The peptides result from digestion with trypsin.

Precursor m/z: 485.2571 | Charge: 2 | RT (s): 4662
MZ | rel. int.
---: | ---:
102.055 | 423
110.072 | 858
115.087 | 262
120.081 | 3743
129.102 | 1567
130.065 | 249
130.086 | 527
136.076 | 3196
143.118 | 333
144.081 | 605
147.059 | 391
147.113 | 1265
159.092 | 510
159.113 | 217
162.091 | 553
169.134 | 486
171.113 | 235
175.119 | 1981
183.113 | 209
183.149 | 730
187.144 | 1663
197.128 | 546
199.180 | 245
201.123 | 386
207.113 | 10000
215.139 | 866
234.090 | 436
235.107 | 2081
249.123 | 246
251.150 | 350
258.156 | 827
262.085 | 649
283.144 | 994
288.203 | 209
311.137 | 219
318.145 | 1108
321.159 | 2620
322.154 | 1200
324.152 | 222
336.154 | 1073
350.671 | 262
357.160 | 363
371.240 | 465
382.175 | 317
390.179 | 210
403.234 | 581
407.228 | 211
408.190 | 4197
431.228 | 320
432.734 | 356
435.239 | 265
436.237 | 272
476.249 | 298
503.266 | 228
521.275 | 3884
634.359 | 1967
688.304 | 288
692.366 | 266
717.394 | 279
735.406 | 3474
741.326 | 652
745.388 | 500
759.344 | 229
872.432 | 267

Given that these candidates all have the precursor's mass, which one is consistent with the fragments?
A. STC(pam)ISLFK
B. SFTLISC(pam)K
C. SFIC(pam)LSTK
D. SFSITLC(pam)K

Choice B (SFTLISC(pam)K). Number of matched b and y ions: 1 for A, 8 for B, 3 for C and 4 for D.

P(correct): 0.90
Ion assignments:
207.11,a2
408.19,y3
521.28,y4
120.08,immonium F
735.41,y6
321.16,y2
235.11,b2
634.36,y5
187.14,int(TL-CO)
129.10,y1-H2O
147.11,y1
318.15,b3-H2O
336.15,b3
215.14,int(TL)
262.09,int(SC(pam))
197.13,int(TL-H2O)
130.09,y1-NH3
234.09,int(SC(pam)-CO)
201.12,int(IS)
432.73,y7-H2O++
431.23,b4-H2O
476.25,precursor-H2O++
717.39,y6-H2O
249.12,int(FT)
503.27,y4-H2O
390.18,y3-H2O
183.11,int(IS-H2O)